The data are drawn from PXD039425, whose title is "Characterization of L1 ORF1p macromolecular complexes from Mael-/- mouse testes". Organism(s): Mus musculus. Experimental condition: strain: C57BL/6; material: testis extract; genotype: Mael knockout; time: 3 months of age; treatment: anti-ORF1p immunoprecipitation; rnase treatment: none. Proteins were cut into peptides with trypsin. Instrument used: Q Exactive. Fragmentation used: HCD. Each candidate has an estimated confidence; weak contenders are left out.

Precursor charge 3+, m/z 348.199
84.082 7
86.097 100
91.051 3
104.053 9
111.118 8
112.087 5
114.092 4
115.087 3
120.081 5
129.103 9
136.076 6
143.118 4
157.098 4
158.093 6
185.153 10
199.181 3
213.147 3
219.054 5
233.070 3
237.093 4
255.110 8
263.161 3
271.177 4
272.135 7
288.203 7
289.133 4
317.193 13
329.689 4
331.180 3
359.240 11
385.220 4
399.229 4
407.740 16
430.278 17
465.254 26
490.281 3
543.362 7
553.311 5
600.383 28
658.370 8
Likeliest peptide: LDRPAMALR
Confidence: near certain
Runners-up: n/a
Chemical formula: C44H79N15O12S; Share of listed intensity explained: 57%; Cleavages seen: 6 of 8; Observed mass: 1041.575 Da; Order not shown by the fragments: P4-A5, L8-R9
Annotation:
84.082 7 unknown
86.097 100 Imm-L/I
91.051 3 unknown
104.053 9 Imm-M
111.118 8 unknown
112.087 5 Imm-R-NH3
114.092 4 unknown
115.087 3 unknown
120.081 5 unknown
129.103 9 unknown
136.076 6 unknown
143.118 4 unknown
157.098 4 unknown
158.093 6 y(1)-NH3
185.153 10 unknown
199.181 3 unknown
213.147 3 unknown
219.054 5 unknown
233.070 3 unknown
237.093 4 unknown
255.110 8 unknown
263.161 3 unknown
271.177 4 y(2)-NH3
272.135 7 int(DR)
288.203 7 y(2)
289.133 4 unknown
317.193 13 unknown
329.689 4 y(6)++
331.180 3 unknown
359.240 11 y(3)
385.220 4 b(3)
399.229 4 y(7)-NH3++
407.740 16 y(7)++
430.278 17 unknown
465.254 26 y(8)++
490.281 3 y(4)
543.362 7 unknown
553.311 5 b(5)
600.383 28 unknown
658.370 8 y(6)